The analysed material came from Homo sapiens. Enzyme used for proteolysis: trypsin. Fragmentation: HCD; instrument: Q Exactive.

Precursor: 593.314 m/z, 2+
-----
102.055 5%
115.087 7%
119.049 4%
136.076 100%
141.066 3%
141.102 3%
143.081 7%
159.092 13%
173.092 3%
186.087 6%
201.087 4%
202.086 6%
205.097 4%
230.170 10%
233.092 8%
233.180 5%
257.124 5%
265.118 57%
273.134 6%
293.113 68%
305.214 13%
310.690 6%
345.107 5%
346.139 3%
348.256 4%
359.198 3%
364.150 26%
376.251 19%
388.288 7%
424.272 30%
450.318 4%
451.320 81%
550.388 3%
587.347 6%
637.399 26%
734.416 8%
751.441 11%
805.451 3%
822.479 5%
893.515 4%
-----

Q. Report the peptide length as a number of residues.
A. Length: 7 residues.

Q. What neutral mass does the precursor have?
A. 1184.613 Da; that is (m/z − 1.00728) times 2.

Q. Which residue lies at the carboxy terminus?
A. Lysine, symbol K.

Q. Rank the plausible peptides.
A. YEAANWK[TMTpro] - 99%

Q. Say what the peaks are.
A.
451.320: y1
637.399: y2
751.441: y3
822.479: y4
893.515: y5
293.113: b2
364.150: b3
734.416: y3-NH3
805.451: y4-NH3
346.139: b3-H2O
265.118: a2
115.087: internal-AA-CO
143.081: internal-AA
173.092: internal-EA-CO
186.087: internal-AN
201.087: internal-EA
257.124: internal-AAN
102.055: Imm-E
136.076: Imm-Y
159.092: Imm-W
305.214: intact tag